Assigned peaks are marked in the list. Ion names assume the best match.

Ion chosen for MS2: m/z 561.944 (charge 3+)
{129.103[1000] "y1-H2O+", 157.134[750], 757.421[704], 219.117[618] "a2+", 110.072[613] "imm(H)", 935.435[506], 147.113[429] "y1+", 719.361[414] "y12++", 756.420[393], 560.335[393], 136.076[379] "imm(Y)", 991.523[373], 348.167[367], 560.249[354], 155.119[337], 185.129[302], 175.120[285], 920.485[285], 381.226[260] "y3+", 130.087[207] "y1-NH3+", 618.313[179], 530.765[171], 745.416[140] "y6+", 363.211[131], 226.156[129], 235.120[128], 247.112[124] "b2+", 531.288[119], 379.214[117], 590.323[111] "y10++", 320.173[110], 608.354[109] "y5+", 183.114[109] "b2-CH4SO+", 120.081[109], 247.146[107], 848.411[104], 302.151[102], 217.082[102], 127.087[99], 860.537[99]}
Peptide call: M[+15.9949]VEEYTGLHVQPHK
Match confidence: 0.90
Calculated monoisotopic mass: 1682.8086 Da
Share of listed intensity explained: 40%
Bonds covered: 6 of 13
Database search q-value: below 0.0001
Neutral mass: 1682.810 Da
Residues whose order the peaks leave open: M1-V2, Y5-L8, V10-Q11, P12-H13

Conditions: The proteins had been digested by trypsin. Precursor fragmentation: HCD.